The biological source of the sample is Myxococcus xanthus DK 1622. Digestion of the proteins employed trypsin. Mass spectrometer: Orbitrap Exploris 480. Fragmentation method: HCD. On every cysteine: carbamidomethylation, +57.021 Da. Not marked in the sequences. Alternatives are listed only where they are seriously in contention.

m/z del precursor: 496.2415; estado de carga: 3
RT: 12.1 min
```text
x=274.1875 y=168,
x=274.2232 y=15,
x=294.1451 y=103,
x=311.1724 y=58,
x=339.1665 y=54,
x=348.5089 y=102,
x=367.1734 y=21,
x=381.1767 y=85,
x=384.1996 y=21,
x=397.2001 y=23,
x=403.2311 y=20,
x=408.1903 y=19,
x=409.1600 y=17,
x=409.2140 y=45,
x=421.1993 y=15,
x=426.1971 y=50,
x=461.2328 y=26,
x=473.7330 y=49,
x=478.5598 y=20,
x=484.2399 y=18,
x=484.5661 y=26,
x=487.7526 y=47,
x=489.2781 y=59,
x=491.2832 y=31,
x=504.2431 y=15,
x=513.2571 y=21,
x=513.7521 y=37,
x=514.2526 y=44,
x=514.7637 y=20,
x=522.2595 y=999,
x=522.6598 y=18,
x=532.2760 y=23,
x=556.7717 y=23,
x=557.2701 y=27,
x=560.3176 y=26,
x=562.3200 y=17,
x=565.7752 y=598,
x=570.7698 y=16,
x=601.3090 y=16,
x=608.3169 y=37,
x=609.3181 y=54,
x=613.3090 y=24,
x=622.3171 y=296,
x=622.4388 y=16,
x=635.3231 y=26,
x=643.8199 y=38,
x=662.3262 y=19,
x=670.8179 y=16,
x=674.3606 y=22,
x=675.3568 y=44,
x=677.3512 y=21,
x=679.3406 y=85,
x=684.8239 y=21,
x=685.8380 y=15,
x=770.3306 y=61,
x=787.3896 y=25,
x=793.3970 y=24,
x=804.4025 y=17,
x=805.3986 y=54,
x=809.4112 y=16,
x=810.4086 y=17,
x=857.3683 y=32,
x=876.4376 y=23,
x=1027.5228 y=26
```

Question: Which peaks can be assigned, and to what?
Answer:
274.1875	y2+ +VR
403.2311	y3+ +E
532.2760	y4+ +E
409.2140	y6++ +RE
473.7330	y7++ +E
522.2595	y8++ +P
565.7752	y9++ +S
622.3171	y10++ +L
679.3406	y11++ +N
513.2571	y8-H2O++
513.7521	y8-NH3++
556.7717	y9-H2O++
613.3090	y10-H2O++
339.1665	b3-H2O+
426.1971	b4-H2O+
770.3306	int. PEREEE
514.2526	y8-NH3++ 13C
557.2701	y9-H2O++ 13C

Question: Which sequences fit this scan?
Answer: ENLSPEREEEVR (confidence 99%)

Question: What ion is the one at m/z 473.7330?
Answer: m/z 473.7330: y7++, the last 7 residues (EREEEVR), charge 2+.

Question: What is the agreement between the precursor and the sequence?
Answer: The m/z calculates to 496.2426, so the error is -2.2 ppm.

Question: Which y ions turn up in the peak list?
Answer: y2, y3, y4, y6, y7, y8, y9, y10 and y11.

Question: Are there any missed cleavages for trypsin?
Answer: Yes, 1; the enzyme did not cut after R7.